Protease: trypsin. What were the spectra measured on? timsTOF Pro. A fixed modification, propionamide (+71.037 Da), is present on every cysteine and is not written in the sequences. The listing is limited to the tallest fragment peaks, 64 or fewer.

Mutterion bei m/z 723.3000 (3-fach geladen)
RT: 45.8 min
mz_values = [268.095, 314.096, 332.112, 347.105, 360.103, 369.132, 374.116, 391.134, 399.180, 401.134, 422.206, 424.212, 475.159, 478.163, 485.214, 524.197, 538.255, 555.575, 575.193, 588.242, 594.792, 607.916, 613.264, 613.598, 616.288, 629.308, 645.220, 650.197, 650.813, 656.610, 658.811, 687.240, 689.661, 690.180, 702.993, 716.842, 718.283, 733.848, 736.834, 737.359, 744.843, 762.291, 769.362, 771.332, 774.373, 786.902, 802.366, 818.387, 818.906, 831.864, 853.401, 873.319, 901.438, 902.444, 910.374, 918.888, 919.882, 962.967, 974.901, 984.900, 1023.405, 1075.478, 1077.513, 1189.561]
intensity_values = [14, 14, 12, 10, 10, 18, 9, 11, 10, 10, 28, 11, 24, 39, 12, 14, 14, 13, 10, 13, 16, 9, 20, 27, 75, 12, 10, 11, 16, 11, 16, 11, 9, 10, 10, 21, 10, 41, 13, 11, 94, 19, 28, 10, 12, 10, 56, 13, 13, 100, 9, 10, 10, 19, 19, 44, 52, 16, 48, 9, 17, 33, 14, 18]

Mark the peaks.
{"y3": 422.21, "y5": 616.29, "y6": 802.37, "y7": 901.44, "y8": 1075.48, "y8²⁺": 538.26, "y9²⁺": 594.79, "y10²⁺": 658.81, "y12²⁺": 744.84, "y13²⁺": 831.86, "y14²⁺": 918.89, "b3": 332.11, "y14-NH3²⁺": 910.37, "y15-NH3²⁺": 974.90, "b3-H2O": 314.10, "int(CGD)": 347.11, "int(GHC)": 369.13, "int(CGDQ)": 475.16}

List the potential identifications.
DSECCGDQLCVWGHCTK
Confidence in the match: 99%

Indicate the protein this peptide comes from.
Dickkopf-related protein 3 (DKK3, Q9UBP4), residues 181 to 197.

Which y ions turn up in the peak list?
y3, y5, y6, y7, y8, y9, y10, y12, y13 and y14.

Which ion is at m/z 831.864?
mz=831.864; ion=y13²⁺; description=the last 13 residues (CGDQLCVWGHCTK), charge 2+